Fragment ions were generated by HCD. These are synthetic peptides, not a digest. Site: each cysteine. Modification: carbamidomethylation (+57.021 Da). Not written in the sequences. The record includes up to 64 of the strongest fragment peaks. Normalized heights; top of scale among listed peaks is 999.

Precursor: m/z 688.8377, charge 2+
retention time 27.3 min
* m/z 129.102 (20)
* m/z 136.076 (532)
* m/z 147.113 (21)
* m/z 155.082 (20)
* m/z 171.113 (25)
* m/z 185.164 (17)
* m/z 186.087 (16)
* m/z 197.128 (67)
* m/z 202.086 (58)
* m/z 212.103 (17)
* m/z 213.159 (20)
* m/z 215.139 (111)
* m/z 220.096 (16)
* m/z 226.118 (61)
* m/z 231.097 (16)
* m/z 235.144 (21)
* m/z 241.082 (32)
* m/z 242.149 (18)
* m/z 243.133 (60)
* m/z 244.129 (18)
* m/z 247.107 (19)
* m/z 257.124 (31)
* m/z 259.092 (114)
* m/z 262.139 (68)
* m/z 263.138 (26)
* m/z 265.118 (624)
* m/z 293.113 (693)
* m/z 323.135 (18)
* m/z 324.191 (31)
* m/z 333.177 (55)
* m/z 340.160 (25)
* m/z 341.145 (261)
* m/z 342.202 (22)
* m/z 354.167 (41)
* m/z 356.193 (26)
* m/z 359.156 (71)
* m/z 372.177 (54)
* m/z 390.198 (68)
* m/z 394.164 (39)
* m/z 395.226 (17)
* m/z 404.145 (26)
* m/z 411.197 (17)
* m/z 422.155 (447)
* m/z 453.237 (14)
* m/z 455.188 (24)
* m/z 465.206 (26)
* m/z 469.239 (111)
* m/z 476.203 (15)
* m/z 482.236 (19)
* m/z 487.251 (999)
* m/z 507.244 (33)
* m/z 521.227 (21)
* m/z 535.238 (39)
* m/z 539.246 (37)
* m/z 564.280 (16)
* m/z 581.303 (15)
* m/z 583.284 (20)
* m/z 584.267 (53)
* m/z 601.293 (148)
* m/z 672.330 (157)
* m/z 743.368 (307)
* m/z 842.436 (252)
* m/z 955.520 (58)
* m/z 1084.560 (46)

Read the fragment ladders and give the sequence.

The precursor ion at m/z 688.8377 carries charge 2+, so its neutral mass is 1375.661 Da.

y series, C-terminal end first, starting from the mass of water plus a proton (19.018):
y1 147.113: +128.095 = K
y2 262.139: +115.026 = D
y3 333.177: +71.038 = A
y4 390.198: +57.021 = G
y5 487.251: +97.053 = P
y6 601.293: +114.042 = N
y7 672.330: +71.037 = A
y8 743.368: +71.038 = A
y9 842.436: +99.068 = V
y10 955.520: +113.084 = L/I
y11 1084.560: +129.040 = E
Gap from the last y ion to MH+: 292.11 = a gap that fits E + Y (order open)

Reading the b ions from the N-terminus, with a proton (1.007) as the start:
b2 293.113: +292.106 = a gap that fits E + Y (order open)
b3 422.155: +129.042 = E
b4 535.238: +113.083 = L/I

So far the sequence reads <292.106>ELVAANPGADK, with masses in place of the unread parts. Any L could be I.

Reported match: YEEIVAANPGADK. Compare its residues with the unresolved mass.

The gap of 292.106 is YE, calculated 292.106.
Its calculated mass is 1375.662 Da, and the precursor gives 1375.661.

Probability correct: 0.99
Fragment annotation: 147.113 (y1 +K), 262.139 (y2 +D), 333.177 (y3 +A), 390.198 (y4 +G), 487.251 (y5 +P), 601.293 (y6 +N), 672.330 (y7 +A), 743.368 (y8 +A), 842.436 (y9 +V), 955.520 (y10 +I), 1084.560 (y11 +E), 293.113 (b2 +YE), 422.155 (b3 +E), 535.238 (b4 +I), 129.102 (y1-H2O), 244.129 (y2-H2O), 469.239 (y5-H2O), 583.284 (y6-H2O), 584.267 (y6-NH3), 404.145 (b3-H2O), 265.118 (a2), 394.164 (a3), 507.244 (a4), 155.082 (internal-PG), 171.113 (internal-VA), 185.164 (internal-IV-CO), 186.087 (internal-AN), 212.103 (internal-NP), 213.159 (internal-IV), 215.139 (internal-EI-CO), 226.118 (internal-PGA), 231.097 (internal-EE-CO), 241.082 (internal-EE-H2O), 242.149 (internal-VAA), 243.133 (internal-EI), 257.124 (internal-AAN), 259.092 (internal-EE), 324.191 (internal-EIV-H2O), 340.160 (internal-ANPG), 341.145 (internal-PGAD), 342.202 (internal-EIV), 354.167 (internal-EEI-H2O), 356.193 (internal-VAAN), 372.177 (internal-EEI), 136.076 (immonium Y)